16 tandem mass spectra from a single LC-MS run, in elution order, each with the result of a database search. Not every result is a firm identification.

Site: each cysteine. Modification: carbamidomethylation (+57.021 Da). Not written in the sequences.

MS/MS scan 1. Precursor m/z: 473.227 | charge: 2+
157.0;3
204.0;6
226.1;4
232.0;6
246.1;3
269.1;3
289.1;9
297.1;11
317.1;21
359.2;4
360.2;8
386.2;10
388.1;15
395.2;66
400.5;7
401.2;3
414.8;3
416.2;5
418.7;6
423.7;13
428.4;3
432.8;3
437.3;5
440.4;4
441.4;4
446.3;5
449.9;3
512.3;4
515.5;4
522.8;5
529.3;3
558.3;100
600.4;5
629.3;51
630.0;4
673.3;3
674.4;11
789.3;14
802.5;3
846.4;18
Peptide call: VGCAPS(+27.99)AAGK
Confidence in the match: medium
Other possibilities: n/a
Fragment annotation: 157.0 (b2), 204.0 (y2), 289.1 (a3), 317.1 (b3), 360.2 (a4), 386.2 (y8-H2O++), 388.1 (b4), 395.2 (y8++), 423.7 (y9++), 558.3 (y6), 629.3 (y7), 789.3 (y8), 846.4 (y9)

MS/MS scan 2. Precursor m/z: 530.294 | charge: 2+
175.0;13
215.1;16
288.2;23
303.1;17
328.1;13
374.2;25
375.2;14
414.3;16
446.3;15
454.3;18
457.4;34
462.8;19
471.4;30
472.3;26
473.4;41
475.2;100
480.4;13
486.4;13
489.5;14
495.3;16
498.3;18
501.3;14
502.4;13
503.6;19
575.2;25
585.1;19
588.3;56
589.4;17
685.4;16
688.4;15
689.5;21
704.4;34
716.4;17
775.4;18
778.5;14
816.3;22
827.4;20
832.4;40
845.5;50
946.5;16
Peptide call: ITT(+27.99)QITAGAR
Confidence in the match: fairly high
Other possibilities: n/a
Bonds covered: 8 of 9
Residues the ladder does not order: G8-A9
Fragment annotation: 175.0 (y1), 215.1 (b2), 303.1 (y3), 374.2 (y4), 454.3 (b4-H2O), 475.2 (y5), 588.3 (y6), 589.4 (y6 M+1), 716.4 (y7), 827.4 (y8-H2O), 845.5 (y8), 946.5 (y9)

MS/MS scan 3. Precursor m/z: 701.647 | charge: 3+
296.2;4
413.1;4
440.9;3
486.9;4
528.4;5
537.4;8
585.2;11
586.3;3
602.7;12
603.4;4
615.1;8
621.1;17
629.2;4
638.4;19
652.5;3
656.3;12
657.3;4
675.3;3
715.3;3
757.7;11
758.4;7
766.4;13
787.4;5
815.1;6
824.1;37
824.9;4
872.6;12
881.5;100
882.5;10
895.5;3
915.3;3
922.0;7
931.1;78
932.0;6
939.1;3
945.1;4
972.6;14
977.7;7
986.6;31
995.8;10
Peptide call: LT(+27.99)VDDQQAMTGQMAGDHTR
Confidence in the match: low
Other possibilities: (+27.99)-LTVDDQQAMTGQMAGDHTR [very low]
The fragments leave the site open.
Fragment annotation under the best match: 413.1 (y3), 486.9 (y9++), 537.4 (y10++), 585.2 (y5), 586.3 (y5 M+1), 602.7 (y11++), 621.1 (y17+++), 638.4 (y12++ or y6-H2O), 656.3 (y6), 657.3 (y6 M+1), 715.3 (b13-H2O++), 757.7 (y14-H2O++), 766.4 (y14++), 787.4 (y7), 824.1 (y15++), 872.6 (y16-H2O++), 881.5 (y16++), 931.1 (y17++), 972.6 (y9), 986.6 (y18-H2O++), 995.8 (y18++)

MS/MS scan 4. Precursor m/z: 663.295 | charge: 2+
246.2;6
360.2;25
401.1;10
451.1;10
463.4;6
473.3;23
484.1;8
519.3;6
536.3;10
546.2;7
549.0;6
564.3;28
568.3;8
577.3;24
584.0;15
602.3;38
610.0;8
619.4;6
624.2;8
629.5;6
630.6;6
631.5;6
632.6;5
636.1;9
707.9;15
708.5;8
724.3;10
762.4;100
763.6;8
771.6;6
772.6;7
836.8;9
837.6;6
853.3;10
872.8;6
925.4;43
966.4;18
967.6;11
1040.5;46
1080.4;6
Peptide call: GDIDYCELNAR
Confidence in the match: high
Other possibilities: n/a
Bonds covered: 8 of 10
Residues the ladder does not order: G1-D2, A10-R11
Fragment annotation: 246.2 (y2), 360.2 (y3), 401.1 (b4), 463.4 (y7++), 473.3 (y4), 546.2 (b5-H2O), 564.3 (b5), 568.3 (y9-H2O++), 577.3 (y9++), 602.3 (y5), 724.3 (b6), 762.4 (y6), 853.3 (b7), 925.4 (y7), 966.4 (b8), 1040.5 (y8), 1080.4 (b9)

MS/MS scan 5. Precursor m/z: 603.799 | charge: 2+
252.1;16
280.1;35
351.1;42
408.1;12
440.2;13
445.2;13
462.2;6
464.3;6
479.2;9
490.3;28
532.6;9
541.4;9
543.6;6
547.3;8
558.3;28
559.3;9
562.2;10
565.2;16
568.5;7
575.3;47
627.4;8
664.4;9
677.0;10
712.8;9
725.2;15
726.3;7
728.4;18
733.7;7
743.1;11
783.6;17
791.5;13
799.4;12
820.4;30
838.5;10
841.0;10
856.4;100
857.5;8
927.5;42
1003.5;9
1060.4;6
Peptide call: (+27.99)-GGHAGATYIFGK
Confidence in the match: medium
Other possibilities: n/a
Fragment annotation: 252.1 (a3), 280.1 (b3), 351.1 (b4 or y3), 408.1 (b5), 462.2 (b6-NH3), 464.3 (y4), 479.2 (b6), 562.2 (b7-H2O), 627.4 (y5), 728.4 (y6), 743.1 (b8), 799.4 (y7), 838.5 (y8-H2O or b9-H2O), 856.4 (y8), 857.5 (y8 M+1), 927.5 (y9), 1003.5 (b10), 1060.4 (b11)

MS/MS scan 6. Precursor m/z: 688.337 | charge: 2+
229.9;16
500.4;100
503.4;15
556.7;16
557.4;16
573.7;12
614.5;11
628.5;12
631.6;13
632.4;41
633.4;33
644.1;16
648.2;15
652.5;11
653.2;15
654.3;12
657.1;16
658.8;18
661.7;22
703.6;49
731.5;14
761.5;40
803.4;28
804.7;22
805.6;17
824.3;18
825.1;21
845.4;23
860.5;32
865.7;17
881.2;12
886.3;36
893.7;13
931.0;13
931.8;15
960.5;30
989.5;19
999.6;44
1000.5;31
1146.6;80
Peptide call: TQWN(+0.98)NVENLTR
Confidence in the match: fairly high
Other possibilities: n/a
Bonds covered: 6 of 10
Residues the ladder does not order: T1-Q2, N8-R11
Fragment annotation: 503.4 (y4), 632.4 (y5), 731.5 (y6), 845.4 (y7), 960.5 (y8), 1146.6 (y9)

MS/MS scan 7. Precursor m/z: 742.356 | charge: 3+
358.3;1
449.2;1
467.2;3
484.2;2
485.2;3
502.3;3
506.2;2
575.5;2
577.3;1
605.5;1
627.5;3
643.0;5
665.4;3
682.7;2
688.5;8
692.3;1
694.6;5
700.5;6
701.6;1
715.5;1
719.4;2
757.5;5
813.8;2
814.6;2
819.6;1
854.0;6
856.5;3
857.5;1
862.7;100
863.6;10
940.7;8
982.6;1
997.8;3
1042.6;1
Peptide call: GSSNK(+27.99)PLNDNQWHNVMISR
Confidence in the match: low
Other possibilities: (+27.99)-GSSNKPLNDNQWHNVMISR [very low]; GSS(+27.99)NKPLNDNQWHNVMISR [very low]; GS(+27.99)SNKPLNDNQWHNVMISR [very low]
The fragments leave the site open.
Fragment annotation under the best match: 485.2 (b5-NH3), 502.3 (b5), 627.5 (y15+++), 643.0 (y10++), 665.4 (y16+++), 700.5 (y11++), 719.4 (y6), 757.5 (y12++), 856.5 (y7), 857.5 (y7 M+1), 862.7 (y14++), 940.7 (y15++), 997.8 (y16++)

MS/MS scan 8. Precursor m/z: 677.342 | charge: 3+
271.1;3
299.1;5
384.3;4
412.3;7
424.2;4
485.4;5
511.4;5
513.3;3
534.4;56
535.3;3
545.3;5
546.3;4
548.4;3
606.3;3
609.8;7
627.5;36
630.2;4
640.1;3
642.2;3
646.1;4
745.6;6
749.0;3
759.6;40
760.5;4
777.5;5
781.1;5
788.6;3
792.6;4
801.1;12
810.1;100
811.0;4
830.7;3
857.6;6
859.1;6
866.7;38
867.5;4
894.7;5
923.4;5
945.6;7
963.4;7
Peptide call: no reliable match

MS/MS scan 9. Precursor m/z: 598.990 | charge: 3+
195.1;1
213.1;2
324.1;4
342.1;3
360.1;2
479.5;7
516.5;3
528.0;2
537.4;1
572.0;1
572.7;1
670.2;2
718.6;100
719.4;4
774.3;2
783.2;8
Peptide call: (+27.99)-TTEPNGLILFSHGKPR
Confidence in the match: very low
Other possibilities: TT(+27.99)EPNGLILFSHGKPR [very low]; T(+27.99)TEPNGLILFSHGKPR [very low]
The fragments leave the site open.
Fragment annotation under the best match: 342.1 (b3-H2O), 360.1 (b3), 479.5 (y13+++), 718.6 (y13++), 783.2 (y14++)

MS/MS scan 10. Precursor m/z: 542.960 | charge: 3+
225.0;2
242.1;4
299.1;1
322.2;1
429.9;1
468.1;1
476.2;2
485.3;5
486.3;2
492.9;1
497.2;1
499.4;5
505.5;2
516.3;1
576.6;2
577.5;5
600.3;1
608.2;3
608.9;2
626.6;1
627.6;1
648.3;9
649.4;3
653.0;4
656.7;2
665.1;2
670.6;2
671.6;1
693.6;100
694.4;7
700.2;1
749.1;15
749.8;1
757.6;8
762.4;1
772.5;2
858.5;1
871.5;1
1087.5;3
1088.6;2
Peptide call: LQGLKPNS(+27.99)LYYFR
Confidence in the match: fairly high
Other possibilities: n/a
Bonds covered: 7 of 12
Residues the ladder does not order: P6-L9, Y11-R13
Fragment annotation: 242.1 (b2), 485.3 (y3), 486.3 (y3 M+1), 505.5 (y12+++), 608.2 (y9++), 648.3 (y4), 649.4 (y4 M+1), 665.1 (y10++), 693.6 (y11++), 757.6 (y12++), 1087.5 (y8), 1088.6 (y8 M+1)

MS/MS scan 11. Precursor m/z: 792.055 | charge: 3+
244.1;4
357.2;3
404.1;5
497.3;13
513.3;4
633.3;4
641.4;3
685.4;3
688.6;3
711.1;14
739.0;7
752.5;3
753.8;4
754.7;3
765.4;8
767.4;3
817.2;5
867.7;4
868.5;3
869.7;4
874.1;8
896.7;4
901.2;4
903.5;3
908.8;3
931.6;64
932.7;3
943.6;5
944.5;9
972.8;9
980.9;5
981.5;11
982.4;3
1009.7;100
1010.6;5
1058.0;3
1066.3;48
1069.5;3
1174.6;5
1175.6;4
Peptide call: DQIGVS(+27.99)GGVASFVCQATGDPKPR
Confidence in the match: low
Other possibilities: n/a
Fragment annotation: 244.1 (b2), 357.2 (b3), 497.3 (y4), 513.3 (b5), 685.4 (b7), 688.6 (y12++), 711.1 (y21+++), 752.5 (y7-H2O), 817.2 (y15++), 874.1 (y17++), 931.6 (y18++), 972.8 (y19-NH3++), 980.9 (y19++), 1009.7 (y20++), 1066.3 (y21++)

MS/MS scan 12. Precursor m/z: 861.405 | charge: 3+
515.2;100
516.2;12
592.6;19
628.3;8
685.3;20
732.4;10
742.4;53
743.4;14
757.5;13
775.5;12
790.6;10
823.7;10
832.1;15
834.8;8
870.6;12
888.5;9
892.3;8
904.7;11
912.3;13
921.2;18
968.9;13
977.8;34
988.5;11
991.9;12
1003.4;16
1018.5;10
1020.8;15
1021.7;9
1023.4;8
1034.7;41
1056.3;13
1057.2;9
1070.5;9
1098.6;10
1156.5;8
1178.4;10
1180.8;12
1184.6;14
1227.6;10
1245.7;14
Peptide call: TASGESEILDLEGDM(+15.99)YLGGLPENR
Confidence in the match: fairly high
Other possibilities: n/a
Bonds covered: 9 of 23
Residues the ladder does not order: T1-I8, L11-E12, G13-M15, Y16-L17, P21-R24
Fragment annotation: 515.2 (y4), 516.2 (y4 M+1), 628.3 (y5), 685.3 (y6), 742.4 (y7), 743.4 (y7 M+1), 775.5 (b8), 790.6 (y14++), 888.5 (b9), 904.7 (y16++), 921.2 (b17++), 977.8 (b19++), 1003.4 (b10), 1018.5 (y9), 1034.7 (b20++), 1098.6 (b11-H2O), 1227.6 (b12-H2O), 1245.7 (b12)

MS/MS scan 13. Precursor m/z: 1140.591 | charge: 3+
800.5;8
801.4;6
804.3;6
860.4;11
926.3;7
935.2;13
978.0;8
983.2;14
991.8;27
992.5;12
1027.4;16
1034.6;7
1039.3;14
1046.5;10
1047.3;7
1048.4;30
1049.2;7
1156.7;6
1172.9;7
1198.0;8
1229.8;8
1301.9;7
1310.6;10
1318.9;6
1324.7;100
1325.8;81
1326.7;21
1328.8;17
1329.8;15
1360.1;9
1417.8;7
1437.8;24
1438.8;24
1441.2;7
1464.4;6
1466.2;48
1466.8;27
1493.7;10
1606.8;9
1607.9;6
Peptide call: unassigned

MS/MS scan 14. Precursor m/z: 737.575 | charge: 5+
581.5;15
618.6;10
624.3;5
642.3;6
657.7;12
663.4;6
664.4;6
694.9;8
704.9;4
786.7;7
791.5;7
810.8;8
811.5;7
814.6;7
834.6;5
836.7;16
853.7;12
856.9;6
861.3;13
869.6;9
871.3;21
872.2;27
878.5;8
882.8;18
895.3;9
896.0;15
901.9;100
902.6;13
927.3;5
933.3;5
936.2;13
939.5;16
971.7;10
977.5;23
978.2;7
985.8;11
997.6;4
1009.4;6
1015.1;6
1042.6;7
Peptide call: DGAVSLVINLGSGAFEAIVEPVN(+0.98)GKFNDNAWHDVK
Confidence in the match: low
Other possibilities: DGAVSLVINLGSGAFEAIVEPVNGKFN(+0.98)DNAWHDVK [very low]; DGAVSLVINLGSGAFEAIVEPVNGKFNDN(+0.98)AWHDVK [very low]
The fragments leave the site open.
Fragment annotation under the best match: 624.3 (b7-H2O), 642.3 (b7), 657.7 (y17+++), 853.7 (y23+++), 869.6 (b9 or y7), 882.8 (y24+++), 901.9 (y25+++), 936.2 (y16++), 985.8 (y17++)

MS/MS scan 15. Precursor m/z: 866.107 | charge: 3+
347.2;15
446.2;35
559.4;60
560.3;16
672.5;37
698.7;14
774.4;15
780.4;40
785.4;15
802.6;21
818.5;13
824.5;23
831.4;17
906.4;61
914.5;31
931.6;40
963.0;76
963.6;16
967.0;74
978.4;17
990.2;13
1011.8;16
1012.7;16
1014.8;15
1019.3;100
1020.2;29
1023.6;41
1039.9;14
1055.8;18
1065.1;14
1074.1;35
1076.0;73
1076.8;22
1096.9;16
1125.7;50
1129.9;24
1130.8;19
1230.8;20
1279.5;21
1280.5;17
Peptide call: ALLLYLDDGGDCDFLELLLVDGR via the M+1 peak
Confidence in the match: fairly high
Other possibilities: n/a
Bonds covered: 7 of 22
Residues the ladder does not order: A1-Y5, L6-L15, D21-R23
Fragment annotation: 347.2 (y3), 446.2 (y4), 559.4 (y5), 560.3 (y5 M+1), 672.5 (y6), 802.6 (b7 or y14-H2O++), 906.4 (b16++), 914.5 (y8), 963.0 (b17++), 1011.8 (y18++), 1019.3 (b18++), 1076.0 (b19++)

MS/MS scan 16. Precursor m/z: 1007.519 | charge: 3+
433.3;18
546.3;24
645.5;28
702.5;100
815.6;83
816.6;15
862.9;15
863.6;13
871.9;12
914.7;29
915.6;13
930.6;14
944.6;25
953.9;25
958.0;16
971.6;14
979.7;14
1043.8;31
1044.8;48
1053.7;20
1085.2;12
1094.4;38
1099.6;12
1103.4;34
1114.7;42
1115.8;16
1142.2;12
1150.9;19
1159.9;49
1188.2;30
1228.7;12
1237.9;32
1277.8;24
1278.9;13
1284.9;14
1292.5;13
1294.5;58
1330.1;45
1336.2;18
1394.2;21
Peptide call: EGYSGTN(+0.98)TGNVHIIADLYAEVIGVLAQSK
Confidence in the match: low
Other possibilities: EGYSGTNTGN(+0.98)VHIIADLYAEVIGVLAQSK [very low]; EGYSGTNTGNVHIIADLYAEVIGVLAQSK via the M+1 peak [very low]
Either deamidation, or the instrument picked a heavier isotope.
Fragment annotation under the best match: 433.3 (y4), 546.3 (y5), 645.5 (y6), 702.5 (y7), 815.6 (y8), 816.6 (y8 M+1), 863.6 (b17-H2O++), 914.7 (y9), 915.6 (y9 M+1), 953.9 (b18++), 1043.8 (y10), 1103.4 (b21++), 1114.7 (y11), 1115.8 (y11 M+1), 1159.9 (b22++), 1277.8 (y12), 1278.9 (y12 M+1), 1294.5 (b25++), 1330.1 (b26++), 1336.2 (y26++), 1394.2 (b27++)

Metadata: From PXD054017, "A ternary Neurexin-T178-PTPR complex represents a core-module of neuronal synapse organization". Species listed for the study: Mus musculus and Rattus norvegicus. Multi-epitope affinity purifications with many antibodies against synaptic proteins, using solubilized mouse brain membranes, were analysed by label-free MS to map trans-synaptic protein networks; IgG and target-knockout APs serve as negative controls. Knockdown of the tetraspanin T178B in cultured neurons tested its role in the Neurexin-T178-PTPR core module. Brain or neuron membrane fractions solubilized in CL-91, affinity-purified, run briefly on SDS-PAGE, lanes cut in two sections, in-gel trypsin digest; nanoLC C18, acetic acid/acetonitrile gradient, Orbitrap Elite (CID top10) or Q Exactive HF-X (HCD top25), positive mode. Digestion enzyme: trypsin. The technique used to fragment the peptides was CID. Fragment m/z values are accurate only to about 0.5.